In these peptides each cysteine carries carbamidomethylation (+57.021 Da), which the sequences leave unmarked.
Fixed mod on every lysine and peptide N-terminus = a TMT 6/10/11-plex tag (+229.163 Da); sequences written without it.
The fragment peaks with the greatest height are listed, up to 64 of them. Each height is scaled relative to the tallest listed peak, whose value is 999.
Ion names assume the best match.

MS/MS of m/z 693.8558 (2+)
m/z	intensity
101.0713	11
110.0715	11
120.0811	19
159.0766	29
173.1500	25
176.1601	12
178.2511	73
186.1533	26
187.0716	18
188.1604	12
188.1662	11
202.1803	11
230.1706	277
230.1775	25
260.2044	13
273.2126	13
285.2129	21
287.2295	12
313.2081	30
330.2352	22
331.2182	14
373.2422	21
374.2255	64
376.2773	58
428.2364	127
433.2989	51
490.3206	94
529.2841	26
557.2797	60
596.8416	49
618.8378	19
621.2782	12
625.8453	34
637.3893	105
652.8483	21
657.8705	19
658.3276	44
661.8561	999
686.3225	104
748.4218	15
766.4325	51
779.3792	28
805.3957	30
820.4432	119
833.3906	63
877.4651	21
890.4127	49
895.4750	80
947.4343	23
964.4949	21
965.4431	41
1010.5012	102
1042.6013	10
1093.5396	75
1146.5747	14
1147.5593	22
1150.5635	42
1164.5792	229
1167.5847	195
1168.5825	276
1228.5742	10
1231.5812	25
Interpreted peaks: 376.28: y1 +K; 433.30: y2 +G; 490.32: y3 +G; 637.39: y4 +F; 766.43: y5 +E; 895.48: y6 +E; 1010.50: y7 +D; 621.28: b3 +M[Oxidation]DE; 748.42: y5-H2O; 877.47: y6-H2O; 428.24: b2-CH4SO; 557.28: b3-CH4SO; 686.32: b4-CH4SO; 833.39: b5-CH4SO; 890.41: b6-CH4SO; 947.43: b7-CH4SO; 661.86: parent-CH4SO^2; 120.08: imm F; 230.17: whole tag
Top hit: M[Oxidation]DEEFGGK
Confidence in the match: high, 90%
Competing matches: none close
Mods: oxidation on M1; Calculated mass: 1385.6903 Da; Precursor mass error: +4.9 ppm; Bonds covered: 7 of 7; Species: Desulfitobacterium hafniense; Order taken from the database: none

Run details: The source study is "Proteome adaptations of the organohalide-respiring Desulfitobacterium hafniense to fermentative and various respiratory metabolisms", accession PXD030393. Origin (species): Desulfitobacterium hafniense DCB-2. The sample: strain: DCB-2; material: cells; extract: OFF-Gel peptide fraction; fraction: 01. Protein digestion was performed with trypsin. Measured on Orbitrap Fusion Lumos (HCD).